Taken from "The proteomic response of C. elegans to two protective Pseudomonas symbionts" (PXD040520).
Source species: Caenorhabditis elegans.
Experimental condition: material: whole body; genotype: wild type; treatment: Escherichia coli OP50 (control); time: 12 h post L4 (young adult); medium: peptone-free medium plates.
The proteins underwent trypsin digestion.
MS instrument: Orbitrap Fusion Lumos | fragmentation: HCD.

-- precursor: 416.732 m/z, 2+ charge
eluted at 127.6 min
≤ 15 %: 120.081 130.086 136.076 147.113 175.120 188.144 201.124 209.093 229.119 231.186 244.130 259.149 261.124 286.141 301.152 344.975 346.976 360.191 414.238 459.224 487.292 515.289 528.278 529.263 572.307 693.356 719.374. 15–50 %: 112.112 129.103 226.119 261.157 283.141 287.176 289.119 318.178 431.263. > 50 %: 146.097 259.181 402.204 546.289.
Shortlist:
1. [Delta:H(2)C(2)]-IFDLGNK - 80%
Measured neutral mass: 831.449 Da
Peak identities: a2 259.181 | b3 402.204 | y5 546.289 | y1-H2O 129.103 | y4 431.263 | y3 318.178 | b2 287.176 | y2 261.157 | a1 112.112 | internal-DL-CO 201.124 | y1 147.113 | internal-DL 229.119 | y6 693.356 | y1-NH3 130.086 | internal-DLG 286.141 | y2-NH3 244.130 | y5-NH3 529.263 | b5 572.307 | y3-NH3 301.152 | imm F 120.081 | b4 515.289 | a4 487.292 | y4-NH3 414.238 | y5-H2O 528.278